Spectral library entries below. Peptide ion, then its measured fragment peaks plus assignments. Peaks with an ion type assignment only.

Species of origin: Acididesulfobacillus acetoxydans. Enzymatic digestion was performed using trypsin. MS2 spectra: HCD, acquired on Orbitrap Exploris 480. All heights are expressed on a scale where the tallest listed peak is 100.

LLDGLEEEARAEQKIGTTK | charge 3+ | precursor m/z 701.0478
129.103 18 y1-18
199.182 38 a2
227.176 14 b2
342.207 4 b3
406.230 5 y4
601.855 3 y11^2+
666.370 5 y12^2+
719.356 4 b13-17^2+
730.888 8 y13^2+
795.415 25 y14^2+
839.448 8 b15-18^2+
851.961 7 y15^2+
871.966 4 y16-17^2+
880.469 30 y16^2+
928.987 9 y17-18^2+
937.982 100 y17^2+
986.025 4 y18-17^2+
994.519 19 y18^2+
Reliability: 0.99

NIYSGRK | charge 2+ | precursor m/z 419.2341
136.076 17 immonium Y
200.140 76 a2
228.136 12 b2
303.216 3 y2
305.670 5 y5^2+
362.213 4 y6^2+
410.724 5 precursor-17^2+
447.270 24 y4
592.318 3 y5-18
593.309 4 y5-17
610.334 100 y5
Reliability: 0.98